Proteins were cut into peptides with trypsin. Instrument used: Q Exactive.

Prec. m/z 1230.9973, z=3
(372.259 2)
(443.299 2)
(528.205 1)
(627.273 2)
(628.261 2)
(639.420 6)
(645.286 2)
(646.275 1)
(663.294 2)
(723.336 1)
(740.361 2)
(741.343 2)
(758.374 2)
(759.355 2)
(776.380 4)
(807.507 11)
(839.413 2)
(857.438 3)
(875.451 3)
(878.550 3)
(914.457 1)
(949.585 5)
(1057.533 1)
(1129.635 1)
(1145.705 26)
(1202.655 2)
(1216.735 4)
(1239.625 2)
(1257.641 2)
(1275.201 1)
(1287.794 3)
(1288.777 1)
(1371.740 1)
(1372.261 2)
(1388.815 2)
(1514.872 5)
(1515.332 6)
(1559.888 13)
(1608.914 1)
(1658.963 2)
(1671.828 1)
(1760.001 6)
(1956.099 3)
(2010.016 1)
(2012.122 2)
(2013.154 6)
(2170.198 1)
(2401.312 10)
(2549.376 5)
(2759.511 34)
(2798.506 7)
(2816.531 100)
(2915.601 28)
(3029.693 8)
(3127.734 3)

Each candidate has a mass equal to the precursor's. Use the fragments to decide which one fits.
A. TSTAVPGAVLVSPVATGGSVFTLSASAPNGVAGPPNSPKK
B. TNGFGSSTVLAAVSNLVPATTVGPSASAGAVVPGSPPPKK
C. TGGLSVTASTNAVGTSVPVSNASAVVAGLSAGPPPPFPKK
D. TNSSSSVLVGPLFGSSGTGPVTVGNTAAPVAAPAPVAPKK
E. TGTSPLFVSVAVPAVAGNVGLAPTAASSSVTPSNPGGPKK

TNSSSSVLVGPLFGSSGTGPVTVGNTAAPVAAPAPVAPKK, listed as D.

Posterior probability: 99%
Peaks accounted for: 372.26 (y3 +PKK); 443.30 (y4 +A); 639.42 (y6 +PV); 807.51 (y8 +PA); 878.55 (y9 +A); 949.59 (y10 +A); 1145.71 (y12 +PV); 1216.74 (y13 +A); 1287.79 (y14 +A); 1388.82 (y15 +T); 1559.89 (y17 +GN); 1658.96 (y18 +V); 1760.00 (y19 +T); 1956.10 (y21 +PV); 2013.15 (y22 +G); 1129.64 (y25^2 +SGT); 2549.38 (y28 +FGS); 1275.20 (y28^2); 2759.51 (y30 +PL); 2816.53 (y31 +G); 2915.60 (y32 +V); 1514.87 (y33^2 +L); 3127.73 (y34 +V); 663.29 (b7); 776.38 (b8 +L); 875.45 (b9 +V); 1371.74 (y30-NH3^2); 2798.51 (y31-H2O); 645.29 (b7-H2O); 646.28 (b7-NH3); 758.37 (b8-H2O); 759.36 (b8-NH3); 857.44 (b9-H2O); 914.46 (b10-H2O)